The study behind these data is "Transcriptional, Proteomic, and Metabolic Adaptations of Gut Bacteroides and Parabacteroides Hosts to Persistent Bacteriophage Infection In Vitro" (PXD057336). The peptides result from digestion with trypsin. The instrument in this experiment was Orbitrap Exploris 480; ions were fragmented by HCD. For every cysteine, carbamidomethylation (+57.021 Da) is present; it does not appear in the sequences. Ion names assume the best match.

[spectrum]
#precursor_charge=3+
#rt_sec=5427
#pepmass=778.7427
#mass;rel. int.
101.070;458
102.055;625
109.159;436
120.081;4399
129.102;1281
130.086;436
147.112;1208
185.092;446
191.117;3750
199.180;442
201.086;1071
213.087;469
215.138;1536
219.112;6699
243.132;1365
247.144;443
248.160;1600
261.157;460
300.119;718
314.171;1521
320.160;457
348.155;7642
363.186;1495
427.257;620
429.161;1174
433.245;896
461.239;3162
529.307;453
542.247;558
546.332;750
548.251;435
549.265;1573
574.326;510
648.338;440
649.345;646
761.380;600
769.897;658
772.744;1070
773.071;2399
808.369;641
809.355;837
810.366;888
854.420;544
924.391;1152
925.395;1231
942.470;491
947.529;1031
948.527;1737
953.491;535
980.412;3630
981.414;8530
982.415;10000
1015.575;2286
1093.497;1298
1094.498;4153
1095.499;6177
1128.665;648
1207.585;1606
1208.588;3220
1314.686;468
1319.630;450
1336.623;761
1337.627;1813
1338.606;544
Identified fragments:
773.07,prec-NH3+++
129.10,y1-H2O
147.11,y1
772.74,prec-H2O+++
102.06,immonium E
261.16,y2
101.07,a1
130.09,y1-NH3
Suggested sequence: QIEKDLDAAGLLDKVEAYTNK
Estimated probability: 60%
Competing matches: none close
Apparently also in the isolation window: FAELLGDCVWDTK (2+, m/z 777.37): b2 219.11, y2 248.16, b3 348.16, y3 363.19, b4 461.24, y4 549.27, b5 574.33, y5 648.34, y6 808.37, y8 980.41, y9 1093.50